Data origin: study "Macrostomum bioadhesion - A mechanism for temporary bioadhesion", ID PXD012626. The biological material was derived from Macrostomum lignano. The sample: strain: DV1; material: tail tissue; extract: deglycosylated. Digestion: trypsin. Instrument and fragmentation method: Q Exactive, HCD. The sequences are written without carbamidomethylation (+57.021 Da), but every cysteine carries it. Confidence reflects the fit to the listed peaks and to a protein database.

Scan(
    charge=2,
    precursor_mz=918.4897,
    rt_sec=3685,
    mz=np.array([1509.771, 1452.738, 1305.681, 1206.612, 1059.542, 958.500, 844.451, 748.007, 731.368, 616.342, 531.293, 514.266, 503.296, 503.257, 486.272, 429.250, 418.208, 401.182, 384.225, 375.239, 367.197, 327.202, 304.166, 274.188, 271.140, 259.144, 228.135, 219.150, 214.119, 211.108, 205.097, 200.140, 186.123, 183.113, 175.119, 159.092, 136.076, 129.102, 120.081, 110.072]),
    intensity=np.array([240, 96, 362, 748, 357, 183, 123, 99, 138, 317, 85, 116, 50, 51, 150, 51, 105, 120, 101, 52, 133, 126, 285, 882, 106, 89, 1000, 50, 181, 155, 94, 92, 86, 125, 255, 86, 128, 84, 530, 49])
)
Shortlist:
1. LNVGFVFTNLDLNDVR, high, 99%
Formula: C83H130N22O25
Share of listed intensity explained: 87%
Cleavages seen: 13 of 15
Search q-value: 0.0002
Fragment annotation: b2 228.135, y2 274.188, y10 1206.612, imm F 120.081, y11 1305.681, y9 1059.542, y5 616.342, internal VGF 304.166, y1 175.119, y13 1509.771, y8 958.500, internal NV 214.119, b2-NH3 211.108, y6 731.368, b4-NH3 367.197, b3 327.202, y7 844.451, b5-NH3 514.266, internal NVG 271.140, internal NVGF 418.208, b4 384.225, y12 1452.738, internal GF 205.097, a2 200.140, internal NV-CO 186.123, b5 531.293, y4 503.257, a5 503.296